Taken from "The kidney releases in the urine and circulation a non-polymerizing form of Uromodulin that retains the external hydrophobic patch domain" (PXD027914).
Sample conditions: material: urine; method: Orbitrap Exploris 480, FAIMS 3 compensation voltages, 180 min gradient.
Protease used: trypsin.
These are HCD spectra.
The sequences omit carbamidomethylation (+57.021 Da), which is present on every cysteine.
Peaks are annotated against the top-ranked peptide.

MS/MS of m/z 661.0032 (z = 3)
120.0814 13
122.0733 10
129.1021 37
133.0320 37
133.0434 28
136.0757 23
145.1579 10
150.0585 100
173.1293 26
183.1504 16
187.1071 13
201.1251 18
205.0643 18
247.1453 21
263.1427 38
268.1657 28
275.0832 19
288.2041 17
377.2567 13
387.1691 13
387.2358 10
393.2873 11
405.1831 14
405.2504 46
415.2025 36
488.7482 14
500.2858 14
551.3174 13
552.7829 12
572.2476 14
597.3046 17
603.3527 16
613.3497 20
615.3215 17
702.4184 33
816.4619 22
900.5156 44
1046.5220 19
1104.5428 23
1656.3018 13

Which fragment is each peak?
133.0434: immonium C(cam)
136.0757: immonium Y
150.0585: y1
263.1427: y2
268.1657: internal PLG
377.2567: a3
387.2358: b3-H2O
405.1831: internal GM(+15.99)IS
405.2504: b3
415.2025: internal PLGM(+15.99)
488.7482: b8^2
552.7829: b9^2
572.2476: internal PTVNC
603.3527: b5
615.3215: internal PLGM(+15.99)IS
702.4184: b6
816.4619: b7
1104.5428: b9

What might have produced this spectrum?
KIYPTVNCQPLGM(+15.99)ISLM
Probability correct: 0.90
Also possible: KIYPTVNCQP(+15.99)LGMISLM, probability 0.10

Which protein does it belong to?
Kininogen-1 (KNG1, P01042), residues 363 to 379.

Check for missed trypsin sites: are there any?
Missed after K1; count 1.

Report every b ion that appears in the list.
b3, b5, b6, b7, b8 and b9.